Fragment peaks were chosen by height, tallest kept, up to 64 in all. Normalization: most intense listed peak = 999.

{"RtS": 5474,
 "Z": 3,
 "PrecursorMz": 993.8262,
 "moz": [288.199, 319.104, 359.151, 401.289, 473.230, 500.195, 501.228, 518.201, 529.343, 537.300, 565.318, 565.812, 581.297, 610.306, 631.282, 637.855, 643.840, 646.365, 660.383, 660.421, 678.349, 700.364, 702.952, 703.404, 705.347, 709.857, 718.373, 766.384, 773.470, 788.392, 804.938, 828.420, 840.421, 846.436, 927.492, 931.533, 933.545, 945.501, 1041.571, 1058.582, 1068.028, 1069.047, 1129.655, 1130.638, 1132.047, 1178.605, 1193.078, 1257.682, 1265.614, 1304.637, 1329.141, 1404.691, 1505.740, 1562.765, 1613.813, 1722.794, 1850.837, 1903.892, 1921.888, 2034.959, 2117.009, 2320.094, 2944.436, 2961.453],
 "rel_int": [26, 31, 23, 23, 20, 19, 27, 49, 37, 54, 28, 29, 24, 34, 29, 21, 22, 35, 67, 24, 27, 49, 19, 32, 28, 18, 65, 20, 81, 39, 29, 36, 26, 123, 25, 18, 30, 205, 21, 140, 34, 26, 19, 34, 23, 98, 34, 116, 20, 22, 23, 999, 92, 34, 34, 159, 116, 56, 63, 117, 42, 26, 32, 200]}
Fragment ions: 288.199 y2 | 401.289 y3 | 529.343 y4 | 660.383 y5 | 773.470 y6 | 931.533 y8 | 1178.605 y10 | 1404.691 y12 | 1505.740 y13 | 1562.765 y14 | 1722.794 y15 | 1850.837 y16 | 1921.888 y17 | 2034.959 y18 | 718.373 b7 | 846.436 b8 | 945.501 b9 | 1058.582 b10 | 1257.682 b12 | 2320.094 b22 | 581.297 y10-NH3++ | 1903.892 y17-H2O | 2117.009 y19-NH3 | 537.300 b6-H2O | 700.364 b7-H2O | 828.420 b8-H2O | 927.492 b9-H2O | 1041.571 b10-NH3 | 319.104 internal C(cam)GT
Ranking:
#1 VSGPLTYQVLAQC(cam)GTPEC(cam)SSAIMQILR	0.99
Mods: carbamidomethylation on C13 and carbamidomethylation on C18
Error: -3.2 ppm
Explained intensity: 72%
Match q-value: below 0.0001

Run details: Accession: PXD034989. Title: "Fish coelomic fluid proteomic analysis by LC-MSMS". The protease used was trypsin. Instrument used: timsTOF Pro.